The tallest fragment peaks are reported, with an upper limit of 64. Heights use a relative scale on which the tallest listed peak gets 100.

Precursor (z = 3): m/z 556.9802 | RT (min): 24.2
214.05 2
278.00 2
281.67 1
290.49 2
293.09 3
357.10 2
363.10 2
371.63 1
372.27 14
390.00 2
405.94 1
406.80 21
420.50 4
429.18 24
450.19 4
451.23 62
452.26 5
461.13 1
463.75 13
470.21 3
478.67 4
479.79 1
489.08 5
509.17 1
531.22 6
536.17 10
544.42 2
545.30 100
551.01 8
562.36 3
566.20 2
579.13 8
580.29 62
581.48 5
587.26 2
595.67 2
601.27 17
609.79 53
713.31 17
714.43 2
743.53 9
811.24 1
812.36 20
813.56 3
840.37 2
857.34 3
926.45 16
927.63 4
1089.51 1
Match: [+304.2054]-GFGFVNYEK[+304.2054] (99%)
Modified residues: an iTRAQ 8-plex tag on the N-terminus and an iTRAQ 8-plex tag on K9 | Theoretical neutral mass: 1667.9133 Da | Intensity explained: 88% | Cleavages seen: 5 of 8 | Neutral mass: 1667.919 Da | Order not shown by the fragments: G1-F4
Marked peaks:
ion	m/z
y3++	372.27
b5++	406.80
y4++	429.18
y1	451.23
y1 iso1	452.26
b6++	463.75
y5++	478.67
b7-H2O++	536.17
b7++	545.30
p-H2O+++	551.01
y2-H2O	562.36
y2	580.29
y2 iso1	581.48
b8-H2O++ or b8-NH3++	601.27
b8++	609.79
b4	713.31
b4 iso1	714.43
y3	743.53
b5	812.36
y4	857.34
b6	926.45
b6 iso1	927.63
b7	1089.51

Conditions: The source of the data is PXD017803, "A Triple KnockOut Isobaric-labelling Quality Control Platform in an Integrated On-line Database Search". The biological source of the sample is Saccharomyces cerevisiae. The study presents a quality control platform for isobaric-tag (TMTpro) quantification built on a Triple Knock-Out yeast digest standard, in which knockout channels reveal ratio compression from ion interference. Labelled standard digests are acquired with different acquisition methods to compare interference and instrument performance. Enzyme: trypsin. Peptide fragmentation: CID. Fragment masses are of low resolution, good to about 0.5 m/z.